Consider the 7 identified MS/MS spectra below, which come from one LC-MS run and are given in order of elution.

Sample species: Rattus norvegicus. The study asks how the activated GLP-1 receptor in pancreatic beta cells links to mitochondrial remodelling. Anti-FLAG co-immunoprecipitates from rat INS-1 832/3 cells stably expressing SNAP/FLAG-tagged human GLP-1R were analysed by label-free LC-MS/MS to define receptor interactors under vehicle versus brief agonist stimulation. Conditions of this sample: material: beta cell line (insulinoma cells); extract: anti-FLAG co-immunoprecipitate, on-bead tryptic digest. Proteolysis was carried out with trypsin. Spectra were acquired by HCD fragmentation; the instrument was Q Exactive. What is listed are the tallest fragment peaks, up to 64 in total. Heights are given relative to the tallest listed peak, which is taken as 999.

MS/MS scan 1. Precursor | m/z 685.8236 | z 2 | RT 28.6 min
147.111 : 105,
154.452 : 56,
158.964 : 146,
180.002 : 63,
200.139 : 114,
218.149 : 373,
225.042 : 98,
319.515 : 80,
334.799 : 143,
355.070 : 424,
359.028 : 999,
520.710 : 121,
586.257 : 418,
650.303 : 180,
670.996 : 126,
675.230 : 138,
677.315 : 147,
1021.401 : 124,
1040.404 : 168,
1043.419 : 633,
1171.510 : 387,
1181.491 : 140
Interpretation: AKKDDTDDEIAK, carrying a sodium ion in place of a proton (+21.982 Da) at an undetermined site
Conf.: 90%
Alternatives: none close
Neutral mass: 1369.633 Da
Fragment matches: y1 147.111, b2 200.139, y2 218.149, b9++ 520.710, y10++ 586.257, y11++ 650.303, prec-NH3++ 677.315, b9 1040.404, y9 1043.419, y10 1171.510

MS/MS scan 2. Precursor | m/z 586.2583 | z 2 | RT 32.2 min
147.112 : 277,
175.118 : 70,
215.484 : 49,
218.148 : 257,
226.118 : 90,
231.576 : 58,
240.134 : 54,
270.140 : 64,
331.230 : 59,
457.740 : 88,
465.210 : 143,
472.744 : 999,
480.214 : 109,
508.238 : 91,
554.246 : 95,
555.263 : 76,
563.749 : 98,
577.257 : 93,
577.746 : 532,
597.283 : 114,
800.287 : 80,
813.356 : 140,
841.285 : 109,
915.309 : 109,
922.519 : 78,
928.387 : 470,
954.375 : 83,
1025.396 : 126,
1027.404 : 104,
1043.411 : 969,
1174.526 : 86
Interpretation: KDDTDDEIAK plus a sodium ion in place of a proton (+21.982 Da), site not determined
Conf.: 90%
Alternatives: none close
Neutral mass: 1170.502 Da
Fragment matches: y1 147.112, y2 218.148, b2-H2O 226.118, y3 331.230, prec-H2O++ 577.257, prec-NH3++ 577.746, y5 597.283, y7 813.356, b7 841.285, y8 928.387, b8 954.375, b9 1025.396, y9 1043.411

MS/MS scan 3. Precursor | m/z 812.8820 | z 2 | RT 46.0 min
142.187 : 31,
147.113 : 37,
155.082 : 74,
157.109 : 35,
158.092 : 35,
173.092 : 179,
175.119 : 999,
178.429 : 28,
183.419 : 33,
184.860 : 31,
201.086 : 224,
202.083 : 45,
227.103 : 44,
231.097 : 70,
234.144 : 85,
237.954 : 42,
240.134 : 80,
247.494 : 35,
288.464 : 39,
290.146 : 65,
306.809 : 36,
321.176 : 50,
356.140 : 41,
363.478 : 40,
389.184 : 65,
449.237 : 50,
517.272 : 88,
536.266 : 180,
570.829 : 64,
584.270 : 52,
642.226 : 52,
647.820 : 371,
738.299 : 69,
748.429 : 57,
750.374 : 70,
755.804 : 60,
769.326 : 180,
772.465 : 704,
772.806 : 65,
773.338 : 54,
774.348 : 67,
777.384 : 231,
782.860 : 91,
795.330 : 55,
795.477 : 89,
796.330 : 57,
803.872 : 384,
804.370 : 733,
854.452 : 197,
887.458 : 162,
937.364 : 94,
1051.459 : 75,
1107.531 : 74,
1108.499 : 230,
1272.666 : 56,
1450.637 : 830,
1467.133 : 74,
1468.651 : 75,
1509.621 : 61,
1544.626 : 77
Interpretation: SNEKQELQELNDR with a sodium ion in place of a proton (+21.982 Da); the site is not settled
Conf.: 90%
Alternatives: none close
Neutral mass: 1623.749 Da
Fragment matches: y1-H2O 157.109, y1-NH3 158.092, y1 175.119, b2 202.083, y2 290.146, y4 517.272, b6 738.299, prec-H2O++ 803.872, prec-NH3++ 804.370, y7 887.458, b9 1108.499, y10 1272.666, b12 1450.637

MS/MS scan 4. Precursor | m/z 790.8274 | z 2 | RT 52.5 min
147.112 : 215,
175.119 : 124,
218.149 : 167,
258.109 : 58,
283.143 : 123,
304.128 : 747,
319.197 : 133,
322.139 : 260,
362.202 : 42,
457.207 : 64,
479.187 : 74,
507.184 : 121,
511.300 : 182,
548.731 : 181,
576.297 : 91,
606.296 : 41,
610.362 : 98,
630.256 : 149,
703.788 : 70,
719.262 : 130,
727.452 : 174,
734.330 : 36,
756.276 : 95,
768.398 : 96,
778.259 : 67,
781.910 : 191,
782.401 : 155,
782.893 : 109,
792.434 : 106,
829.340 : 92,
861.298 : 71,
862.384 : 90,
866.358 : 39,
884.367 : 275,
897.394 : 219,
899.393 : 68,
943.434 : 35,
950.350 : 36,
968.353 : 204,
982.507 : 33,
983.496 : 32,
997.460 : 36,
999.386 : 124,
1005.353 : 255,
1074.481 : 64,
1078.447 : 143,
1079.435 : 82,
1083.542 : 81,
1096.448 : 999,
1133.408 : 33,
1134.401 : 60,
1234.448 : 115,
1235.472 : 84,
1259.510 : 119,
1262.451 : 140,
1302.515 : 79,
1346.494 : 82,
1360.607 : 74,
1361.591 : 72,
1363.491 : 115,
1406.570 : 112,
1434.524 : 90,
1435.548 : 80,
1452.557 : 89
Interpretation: SSFYPDGGGDQETAK plus a sodium ion in place of a proton (+21.982 Da), site not determined
Conf.: 90%
Alternatives: none close
Neutral mass: 1579.640 Da
Fragment matches: y1 147.112, y2 218.149, int. QE 258.109, b3-H2O 304.128, y3 319.197, b3 322.139, y11++ 548.731, y5 576.297, y12++ 630.256, y13++ 703.788, y9-H2O 866.358, y9 884.367, y10 999.386, b10 1005.353, y11-H2O 1078.447, y11-NH3 1079.435, y11 1096.448, b11 1133.408, y12 1259.510, b12 1262.451, b13 1363.491, y13 1406.570, b14 1434.524

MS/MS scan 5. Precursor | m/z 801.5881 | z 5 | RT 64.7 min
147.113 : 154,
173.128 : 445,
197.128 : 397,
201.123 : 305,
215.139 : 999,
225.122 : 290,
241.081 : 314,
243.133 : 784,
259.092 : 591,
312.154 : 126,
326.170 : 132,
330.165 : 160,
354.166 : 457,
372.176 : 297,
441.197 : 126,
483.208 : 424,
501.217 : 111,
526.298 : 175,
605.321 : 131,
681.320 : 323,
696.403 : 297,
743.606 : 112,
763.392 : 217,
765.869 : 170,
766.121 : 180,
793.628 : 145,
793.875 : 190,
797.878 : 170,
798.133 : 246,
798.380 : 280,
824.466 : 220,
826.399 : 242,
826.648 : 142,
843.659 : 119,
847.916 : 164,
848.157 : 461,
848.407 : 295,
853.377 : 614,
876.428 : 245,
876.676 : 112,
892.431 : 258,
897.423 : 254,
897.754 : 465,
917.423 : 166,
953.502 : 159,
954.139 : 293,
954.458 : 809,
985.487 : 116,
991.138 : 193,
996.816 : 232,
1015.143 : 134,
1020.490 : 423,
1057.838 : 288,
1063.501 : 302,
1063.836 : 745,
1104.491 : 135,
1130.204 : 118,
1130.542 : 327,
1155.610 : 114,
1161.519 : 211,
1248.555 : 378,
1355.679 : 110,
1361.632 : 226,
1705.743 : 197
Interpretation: ELEELSLEAQGIGADRDAATVKPTENNEEESASKQDK with an M+2 precursor
Conf.: 90%
Alternatives: none close
Mods: none; Matched intensity: 47%; Backbone bonds with an ion: 14 of 36; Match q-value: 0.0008; Neutral mass: 4002.904 Da (M+2 peak)
Fragment matches: y1 147.113, a2 215.139, b2-H2O 225.122, b2 243.133, int. ELS-H2O 312.154, int. ELS 330.165, b3-H2O 354.166, b3 372.176, b4-H2O 483.208, b4 501.217, y5 605.321, y7 763.392, b16-NH3++ 847.916, y15++ 853.377, y8 892.431, y25+++ 897.423, y25+++ isotope 897.754, y16++ 917.423, y28+++ 996.816, y29+++ 1020.490, y30+++ 1063.501, y30+++ isotope 1063.836, y32+++ 1130.204, y32+++ isotope 1130.542, y15 1705.743

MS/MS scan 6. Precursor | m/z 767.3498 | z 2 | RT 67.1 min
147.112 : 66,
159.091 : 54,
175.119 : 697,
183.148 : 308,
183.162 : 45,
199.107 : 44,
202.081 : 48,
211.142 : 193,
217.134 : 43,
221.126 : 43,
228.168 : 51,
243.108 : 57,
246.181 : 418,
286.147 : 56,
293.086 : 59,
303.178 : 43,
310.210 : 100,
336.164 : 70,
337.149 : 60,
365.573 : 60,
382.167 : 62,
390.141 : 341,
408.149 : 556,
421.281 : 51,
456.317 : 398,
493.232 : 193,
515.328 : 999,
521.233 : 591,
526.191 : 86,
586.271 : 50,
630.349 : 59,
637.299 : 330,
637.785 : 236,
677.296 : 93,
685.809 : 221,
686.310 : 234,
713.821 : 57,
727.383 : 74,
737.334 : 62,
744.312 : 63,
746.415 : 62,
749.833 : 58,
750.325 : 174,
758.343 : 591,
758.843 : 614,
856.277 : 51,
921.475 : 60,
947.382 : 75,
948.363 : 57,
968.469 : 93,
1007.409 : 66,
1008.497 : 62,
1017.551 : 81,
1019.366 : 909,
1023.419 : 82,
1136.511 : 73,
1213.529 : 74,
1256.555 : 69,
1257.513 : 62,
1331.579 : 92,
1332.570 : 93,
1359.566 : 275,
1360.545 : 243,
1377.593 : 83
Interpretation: YPGGESYQDLVQR plus a sodium ion in place of a proton (+21.982 Da), site not determined
Conf.: 90%
Alternatives: none close
Neutral mass: 1532.685 Da
Fragment matches: y1 175.119, y2-NH3 286.147, y2 303.178, y4 515.328, b5 526.191, y5 630.349, y11++ 637.299, y12-NH3++ 677.296, y12++ 685.809, y12++ isotope 686.310, prec-H2O++ 758.343, prec-NH3++ 758.843, y7 921.475, y8 1008.497, b9 1019.366, b11-H2O 1213.529, y11-NH3 1256.555, a12 1331.579, b12 1359.566

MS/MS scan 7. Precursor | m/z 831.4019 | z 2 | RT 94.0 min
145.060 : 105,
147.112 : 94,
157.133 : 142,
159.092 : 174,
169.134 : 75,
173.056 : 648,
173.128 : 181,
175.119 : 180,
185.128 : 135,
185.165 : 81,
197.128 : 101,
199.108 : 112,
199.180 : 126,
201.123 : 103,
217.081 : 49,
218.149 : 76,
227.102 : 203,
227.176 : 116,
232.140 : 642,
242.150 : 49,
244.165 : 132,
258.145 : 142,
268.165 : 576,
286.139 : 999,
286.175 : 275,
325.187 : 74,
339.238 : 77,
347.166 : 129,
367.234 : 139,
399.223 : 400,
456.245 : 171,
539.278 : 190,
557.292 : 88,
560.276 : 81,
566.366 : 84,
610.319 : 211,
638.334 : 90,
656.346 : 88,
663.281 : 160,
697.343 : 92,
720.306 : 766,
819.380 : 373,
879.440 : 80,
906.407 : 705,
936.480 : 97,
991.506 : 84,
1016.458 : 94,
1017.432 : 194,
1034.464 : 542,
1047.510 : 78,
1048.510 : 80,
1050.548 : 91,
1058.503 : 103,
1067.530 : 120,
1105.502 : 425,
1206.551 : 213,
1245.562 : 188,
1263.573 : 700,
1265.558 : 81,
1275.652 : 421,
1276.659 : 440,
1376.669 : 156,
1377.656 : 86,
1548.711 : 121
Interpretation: (carb)-EILGTAQSVGCNVDGR
Conf.: 90%
Alternatives: none close
Mods: carbamylation on the N-terminus; Precursor mass error: +3.2 ppm; Matched intensity: 62%; Backbone bonds with an ion: 14 of 15; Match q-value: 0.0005; Neutral mass: 1660.789 Da
Fragment matches: a1 145.060, b1 173.056, y1 175.119, int. IL-CO 199.180, int. IL 227.176, y2 232.140, a2 258.145, b2 286.139, y3 347.166, b3 399.223, b4 456.245, b5-H2O 539.278, b5 557.292, y5 560.276, b6-H2O 610.319, y6 663.281, y7 720.306, y8 819.380, y9 906.407, y10-H2O 1016.458, y10-NH3 1017.432, y10 1034.464, y11 1105.502, y12 1206.551, y13-H2O 1245.562, y13 1263.573